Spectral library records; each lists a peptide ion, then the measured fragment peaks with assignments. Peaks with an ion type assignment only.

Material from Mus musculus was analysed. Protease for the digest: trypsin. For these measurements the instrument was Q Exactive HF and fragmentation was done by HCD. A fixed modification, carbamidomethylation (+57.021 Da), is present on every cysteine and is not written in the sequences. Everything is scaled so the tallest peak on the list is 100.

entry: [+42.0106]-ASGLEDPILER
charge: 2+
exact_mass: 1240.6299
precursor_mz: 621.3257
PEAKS
(114.055,5) b1
(143.118,13) int. GL-CO
(158.093,6) y1-NH3
(171.113,7) int. GL
(175.119,29) y1
(183.077,25) b2-H2O
(183.149,8) int. PI-CO
(211.144,9) int. PI
(215.139,5) int. LE-CO
(240.098,51) b3-H2O
(243.134,7) int. LE
(258.109,15) b3
(258.145,8) int. SGL
(304.162,5) y2
(417.246,7) y3
(627.384,100) y5
(742.410,14) y6
(853.440,5) y7-H2O
(871.456,16) y7
(1041.561,6) y9
$$$$
Match confidence: confident

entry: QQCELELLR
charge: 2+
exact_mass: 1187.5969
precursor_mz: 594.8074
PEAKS
(133.043,23) C(cam) immonium
(158.093,25) y1-NH3
(175.119,100) y1
(239.114,28) b2-H2O
(240.098,44) b2-NH3
(271.177,16) y2-NH3
(288.203,22) y2
(401.287,35) y3
(530.330,31) y4
(643.415,42) y5
(772.458,32) y6
(932.488,54) y7
$$$$
Match confidence: confident

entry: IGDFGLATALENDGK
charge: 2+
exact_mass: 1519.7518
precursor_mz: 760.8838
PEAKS
(120.081,97) F immonium
(129.103,49) y1-H2O
(130.087,22) y1-NH3
(143.118,22) a2
(147.113,28) y1
(171.113,38) b2
(204.135,39) y2
(242.150,18) int. GLA
(286.140,100) b3
(318.181,28) int. FGL
(319.162,28) y3
(320.124,35) int. GDF
(377.146,26) int. GDFG
(405.214,21) a4
(416.178,20) y4-NH3
(433.205,80) b4
(462.235,24) a5
(490.231,32) b5
(544.237,25) y5-H2O
(562.247,55) y5
(675.332,48) y6
(746.369,44) y7
(847.417,69) y8
(918.454,78) y9
(1088.560,32) b11
$$$$
Match confidence: confident